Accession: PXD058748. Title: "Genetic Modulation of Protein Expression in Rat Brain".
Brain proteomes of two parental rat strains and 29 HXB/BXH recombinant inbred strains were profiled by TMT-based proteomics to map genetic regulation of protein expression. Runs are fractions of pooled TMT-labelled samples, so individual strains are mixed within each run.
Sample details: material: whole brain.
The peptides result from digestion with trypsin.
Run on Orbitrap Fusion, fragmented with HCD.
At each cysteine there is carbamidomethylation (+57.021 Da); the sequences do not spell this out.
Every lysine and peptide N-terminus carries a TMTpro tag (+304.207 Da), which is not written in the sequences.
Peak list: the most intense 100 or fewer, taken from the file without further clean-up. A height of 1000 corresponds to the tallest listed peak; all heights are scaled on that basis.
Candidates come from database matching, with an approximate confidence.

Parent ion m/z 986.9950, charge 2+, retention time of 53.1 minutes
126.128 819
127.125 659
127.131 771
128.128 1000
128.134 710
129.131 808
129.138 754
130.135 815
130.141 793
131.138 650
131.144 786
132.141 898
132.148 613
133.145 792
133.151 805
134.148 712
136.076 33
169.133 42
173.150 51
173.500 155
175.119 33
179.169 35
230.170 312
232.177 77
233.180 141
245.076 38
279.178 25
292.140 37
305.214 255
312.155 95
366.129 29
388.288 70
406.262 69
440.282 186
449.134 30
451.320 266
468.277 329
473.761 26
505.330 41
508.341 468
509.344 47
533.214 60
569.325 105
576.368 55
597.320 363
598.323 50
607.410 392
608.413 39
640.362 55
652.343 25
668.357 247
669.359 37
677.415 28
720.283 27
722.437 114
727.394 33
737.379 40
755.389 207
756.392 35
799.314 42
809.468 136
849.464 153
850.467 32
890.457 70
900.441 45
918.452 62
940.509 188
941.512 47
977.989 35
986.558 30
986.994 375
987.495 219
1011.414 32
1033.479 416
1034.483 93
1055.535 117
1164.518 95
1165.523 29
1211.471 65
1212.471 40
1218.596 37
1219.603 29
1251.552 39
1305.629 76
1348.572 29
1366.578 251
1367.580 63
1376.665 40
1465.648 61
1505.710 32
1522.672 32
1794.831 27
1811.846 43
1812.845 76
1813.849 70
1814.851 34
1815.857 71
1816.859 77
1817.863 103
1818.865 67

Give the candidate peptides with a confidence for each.
1. YEASYDMSDVGK (confidence 0.99)

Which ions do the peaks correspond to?
reporter ion 126.128, reporter ion 127.125, reporter ion 127.131, reporter ion 128.128, reporter ion 128.134, reporter ion 129.131, reporter ion 129.138, reporter ion 130.135, reporter ion 130.141, reporter ion 131.138, reporter ion 131.144, reporter ion 132.141, reporter ion 132.148, reporter ion 133.145, reporter ion 133.151, reporter ion 134.148, imm(Y) 136.076, cleaved tag 305.214, int(SYD) 366.129, a1 440.282, int(DMSD) 449.134, y1 451.320, b1 468.277, y2 508.341, y2 M+1 509.344, a2 569.325, b2 597.320, b2 M+1 598.323, y3 607.410, y3 M+1 608.413, a3 640.362, b3 668.357, b3 M+1 669.359, y4 722.437, a4 727.394, b4-H2O 737.379, b4 755.389, b4 M+1 756.392, y5 809.468, a5 890.457, b5-H2O 900.441, b5 918.452, y6 940.509, y6 M+1 941.512, prec-H2O 2+ 977.989, prec 2+ 986.994, prec 2+ M+1 987.495, b6 1033.479, b6 M+1 1034.483, y7 1055.535, b7 1164.518, b7 M+1 1165.523, y8 1218.596, y8 M+1 1219.603, b8 1251.552, y9 1305.629, b9-H2O 1348.572, b9 1366.578, b9 M+1 1367.580, y10 1376.665, b10 1465.648, y11 1505.710, b11 1522.672

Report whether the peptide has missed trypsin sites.
It has none.

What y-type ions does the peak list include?
y1, y2, y3, y4, y5, y6, y7, y8, y9, y10 and y11.

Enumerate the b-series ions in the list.
b1, b2, b3, b4, b5, b6, b7, b8, b9, b10 and b11.